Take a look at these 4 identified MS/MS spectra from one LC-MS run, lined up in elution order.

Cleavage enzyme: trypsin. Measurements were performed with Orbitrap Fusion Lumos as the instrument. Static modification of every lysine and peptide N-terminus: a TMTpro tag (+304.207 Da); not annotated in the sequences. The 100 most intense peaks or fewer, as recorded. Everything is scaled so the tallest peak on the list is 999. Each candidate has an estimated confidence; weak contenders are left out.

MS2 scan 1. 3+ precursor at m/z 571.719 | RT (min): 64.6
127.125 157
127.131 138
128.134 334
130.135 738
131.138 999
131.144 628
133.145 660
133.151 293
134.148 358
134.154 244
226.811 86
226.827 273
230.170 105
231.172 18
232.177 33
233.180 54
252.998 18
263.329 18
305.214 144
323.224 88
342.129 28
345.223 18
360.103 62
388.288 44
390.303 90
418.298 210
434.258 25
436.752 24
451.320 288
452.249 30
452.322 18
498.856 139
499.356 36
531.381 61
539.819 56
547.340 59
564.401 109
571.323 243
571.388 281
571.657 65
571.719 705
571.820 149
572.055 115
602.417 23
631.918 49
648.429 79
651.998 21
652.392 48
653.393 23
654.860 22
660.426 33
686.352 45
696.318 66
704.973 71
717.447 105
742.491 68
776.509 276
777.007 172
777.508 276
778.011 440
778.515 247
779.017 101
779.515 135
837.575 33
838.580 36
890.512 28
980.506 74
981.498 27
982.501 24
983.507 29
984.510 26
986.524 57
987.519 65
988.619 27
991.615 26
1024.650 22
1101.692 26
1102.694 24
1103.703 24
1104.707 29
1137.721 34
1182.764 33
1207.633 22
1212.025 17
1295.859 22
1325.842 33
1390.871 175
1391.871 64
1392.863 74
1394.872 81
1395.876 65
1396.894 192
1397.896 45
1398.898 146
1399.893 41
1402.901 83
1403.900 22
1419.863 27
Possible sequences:
1. IIADKIK, probability 0.85
Formula: C61[13C]21H144N12[15N]6O19
Explained intensity: 55%
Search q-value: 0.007
Precursor neutral mass: 1712.135 Da
Peak labels: 451.320 = y1, 564.401 = y2, 498.856 = y3²⁺, 1182.764 = y5, 1295.859 = y6, 648.429 = y6²⁺, 418.298 = b1, 531.381 = b2, 602.417 = b3, 717.447 = b4, 631.918 = b6²⁺, 390.303 = a1, 571.719 = precursor³⁺, 305.214 = tag ion, 127.125 = reporter, 127.131 = reporter, 128.134 = reporter, 130.135 = reporter, 131.138 = reporter, 131.144 = reporter, 133.145 = reporter, 133.151 = reporter, 134.148 = reporter, 134.154 = reporter, 452.322 = y1 M+1, 499.356 = y3²⁺ M+1, 572.055 = precursor³⁺ M+1

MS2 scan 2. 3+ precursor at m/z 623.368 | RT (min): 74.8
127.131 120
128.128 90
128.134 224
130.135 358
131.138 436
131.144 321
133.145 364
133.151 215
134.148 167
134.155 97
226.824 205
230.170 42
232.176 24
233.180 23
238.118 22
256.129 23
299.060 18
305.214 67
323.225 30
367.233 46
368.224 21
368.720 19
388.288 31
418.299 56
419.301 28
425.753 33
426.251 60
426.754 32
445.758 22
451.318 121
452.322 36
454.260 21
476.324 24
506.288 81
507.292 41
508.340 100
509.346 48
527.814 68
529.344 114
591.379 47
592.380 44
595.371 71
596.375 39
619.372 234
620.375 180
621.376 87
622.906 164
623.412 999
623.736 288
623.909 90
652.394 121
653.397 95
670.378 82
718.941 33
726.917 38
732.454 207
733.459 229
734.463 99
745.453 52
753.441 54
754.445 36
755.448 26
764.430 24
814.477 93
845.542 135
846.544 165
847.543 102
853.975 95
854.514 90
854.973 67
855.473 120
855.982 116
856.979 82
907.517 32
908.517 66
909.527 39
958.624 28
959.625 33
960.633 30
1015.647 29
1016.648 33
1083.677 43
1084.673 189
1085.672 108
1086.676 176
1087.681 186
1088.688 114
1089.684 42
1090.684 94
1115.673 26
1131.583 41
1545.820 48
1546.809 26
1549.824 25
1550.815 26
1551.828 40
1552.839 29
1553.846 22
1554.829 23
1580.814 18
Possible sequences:
1. SFVALVGHTGSGK, probability 0.85
Formula: C72[13C]14H140N18[15N]4O23
Explained intensity: 33%
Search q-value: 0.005
Precursor neutral mass: 1867.082 Da
Peak labels: 451.318 = y1, 508.340 = y2, 595.371 = y3, 652.394 = y4, 753.441 = y5, 445.758 = y6²⁺, 368.224 = y5-H2O²⁺, 305.214 = tag ion, 127.131 = reporter, 128.128 = reporter, 128.134 = reporter, 130.135 = reporter, 131.138 = reporter, 131.144 = reporter, 133.145 = reporter, 133.151 = reporter, 134.148 = reporter, 134.155 = reporter, 452.322 = y1 M+1, 509.346 = y2 M+1, 596.375 = y3 M+1, 653.397 = y4 M+1, 754.445 = y5 M+1, 755.448 = y5 M+2

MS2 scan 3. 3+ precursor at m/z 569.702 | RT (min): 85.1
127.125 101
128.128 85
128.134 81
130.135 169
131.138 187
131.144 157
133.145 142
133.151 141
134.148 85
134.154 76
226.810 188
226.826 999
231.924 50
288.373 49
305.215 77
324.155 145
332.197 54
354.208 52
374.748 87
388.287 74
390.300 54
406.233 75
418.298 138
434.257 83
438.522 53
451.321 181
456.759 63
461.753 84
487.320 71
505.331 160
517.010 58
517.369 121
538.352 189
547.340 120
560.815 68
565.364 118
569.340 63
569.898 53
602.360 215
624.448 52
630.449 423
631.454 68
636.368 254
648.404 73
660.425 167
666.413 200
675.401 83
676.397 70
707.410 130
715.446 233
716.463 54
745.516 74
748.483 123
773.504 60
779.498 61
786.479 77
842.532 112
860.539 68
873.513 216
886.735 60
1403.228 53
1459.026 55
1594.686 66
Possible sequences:
1. ELLISVPLSK, probability 0.99
Formula: C67[13C]14H141N13[15N]4O21
Explained intensity: 33%
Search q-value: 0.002
Precursor neutral mass: 1706.084 Da
Peak labels: 451.321 = y1, 538.352 = y2, 748.483 = y4, 374.748 = y4²⁺, 434.257 = b1, 547.340 = b2, 660.425 = b3, 773.504 = b4, 860.539 = b5, 842.532 = b5-H2O, 745.516 = a4, 305.215 = tag ion, 127.125 = reporter, 128.128 = reporter, 128.134 = reporter, 130.135 = reporter, 131.138 = reporter, 131.144 = reporter, 133.145 = reporter, 133.151 = reporter, 134.148 = reporter, 134.154 = reporter

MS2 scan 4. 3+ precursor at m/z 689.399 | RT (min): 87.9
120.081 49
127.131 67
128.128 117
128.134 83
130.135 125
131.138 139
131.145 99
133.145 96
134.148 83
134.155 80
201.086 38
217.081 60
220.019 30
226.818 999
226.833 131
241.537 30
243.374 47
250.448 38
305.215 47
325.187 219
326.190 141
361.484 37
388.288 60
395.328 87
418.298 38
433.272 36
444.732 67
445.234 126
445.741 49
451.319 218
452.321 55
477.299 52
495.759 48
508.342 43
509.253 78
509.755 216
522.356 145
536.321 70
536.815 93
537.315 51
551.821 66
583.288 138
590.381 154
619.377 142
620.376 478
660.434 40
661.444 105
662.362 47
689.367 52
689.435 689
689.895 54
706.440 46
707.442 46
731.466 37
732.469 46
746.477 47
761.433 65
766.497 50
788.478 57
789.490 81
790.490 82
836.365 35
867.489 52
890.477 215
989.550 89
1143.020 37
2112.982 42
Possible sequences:
1. ELDVEVIEAELAK, probability 0.90
Formula: C80[13C]14H158N16[15N]4O30
Explained intensity: 25%
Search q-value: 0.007
Precursor neutral mass: 2065.175 Da
Peak labels: 451.319 = y1, 522.356 = y2, 662.362 = b3, 761.433 = b4, 890.477 = b5, 989.550 = b6, 746.477 = y4-H2O, 305.215 = tag ion, 127.131 = reporter, 128.128 = reporter, 128.134 = reporter, 130.135 = reporter, 131.138 = reporter, 131.145 = reporter, 133.145 = reporter, 134.148 = reporter, 134.155 = reporter, 452.321 = y1 M+1